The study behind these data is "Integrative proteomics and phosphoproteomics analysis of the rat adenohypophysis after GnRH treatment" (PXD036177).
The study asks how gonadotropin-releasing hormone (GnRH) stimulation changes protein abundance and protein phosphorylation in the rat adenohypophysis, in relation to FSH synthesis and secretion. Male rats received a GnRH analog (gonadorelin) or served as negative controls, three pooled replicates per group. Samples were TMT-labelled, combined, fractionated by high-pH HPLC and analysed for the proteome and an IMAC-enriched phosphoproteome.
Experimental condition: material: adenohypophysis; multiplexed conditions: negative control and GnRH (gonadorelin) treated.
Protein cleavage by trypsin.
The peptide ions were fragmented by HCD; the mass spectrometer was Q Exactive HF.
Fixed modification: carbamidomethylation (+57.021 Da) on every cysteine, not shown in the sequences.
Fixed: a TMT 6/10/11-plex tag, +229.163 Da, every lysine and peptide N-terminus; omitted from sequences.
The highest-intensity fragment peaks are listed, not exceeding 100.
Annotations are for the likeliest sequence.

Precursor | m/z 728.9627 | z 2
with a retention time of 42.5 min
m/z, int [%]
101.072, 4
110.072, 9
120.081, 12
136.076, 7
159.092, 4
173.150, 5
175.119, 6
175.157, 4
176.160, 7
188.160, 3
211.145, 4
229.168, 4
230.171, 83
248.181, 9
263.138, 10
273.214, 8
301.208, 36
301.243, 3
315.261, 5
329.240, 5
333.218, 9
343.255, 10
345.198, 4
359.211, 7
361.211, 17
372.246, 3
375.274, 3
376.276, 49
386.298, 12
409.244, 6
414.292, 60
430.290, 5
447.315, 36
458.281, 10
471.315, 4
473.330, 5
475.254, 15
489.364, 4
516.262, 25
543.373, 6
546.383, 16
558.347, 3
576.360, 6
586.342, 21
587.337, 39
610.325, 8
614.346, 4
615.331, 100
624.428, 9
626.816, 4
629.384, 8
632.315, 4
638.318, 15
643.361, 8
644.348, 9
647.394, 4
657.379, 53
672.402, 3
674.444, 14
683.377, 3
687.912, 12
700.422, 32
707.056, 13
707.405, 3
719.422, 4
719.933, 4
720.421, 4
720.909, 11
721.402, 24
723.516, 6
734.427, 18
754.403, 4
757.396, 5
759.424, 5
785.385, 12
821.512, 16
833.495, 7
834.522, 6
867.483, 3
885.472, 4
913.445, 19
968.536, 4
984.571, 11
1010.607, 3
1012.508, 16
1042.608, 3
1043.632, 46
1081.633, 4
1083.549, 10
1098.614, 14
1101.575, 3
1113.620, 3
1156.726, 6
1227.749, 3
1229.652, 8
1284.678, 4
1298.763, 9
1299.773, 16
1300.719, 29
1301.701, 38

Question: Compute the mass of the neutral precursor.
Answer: Evaluating 2 × (m/z − 1.00728) gives 1455.911 Da.

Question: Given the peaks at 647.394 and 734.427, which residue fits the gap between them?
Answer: The interval measures 87.033 and matches serine (S), residue mass 87.032.

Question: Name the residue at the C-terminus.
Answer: K, that is, lysine.

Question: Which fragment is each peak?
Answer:
intact tag: 230.171
b2: 414.292
y1: 376.276
y8: 1043.632
b1: 301.208
y2: 447.315
y5: 734.427
a2: 386.298
b4: 624.428
a1: 273.214
y4-H2O: 629.384
y6: 833.495
y9: 1156.726
y3: 576.360
y2-NH3: 430.290
y4: 647.394
y3-H2O: 558.347
b8: 1010.607

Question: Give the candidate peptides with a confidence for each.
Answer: ALPLVSAEAK
Confidence: confident, 99%
Likely interfering peptide: MNYFQVAK, 2+, precursor 729.91. Ions: b2 475.254, y3 546.383, b3 638.318, y4 674.444, b4 785.385, y5 821.512, b5 913.445, y6 984.571, b6 1012.508, b7 1083.549, y7 1098.614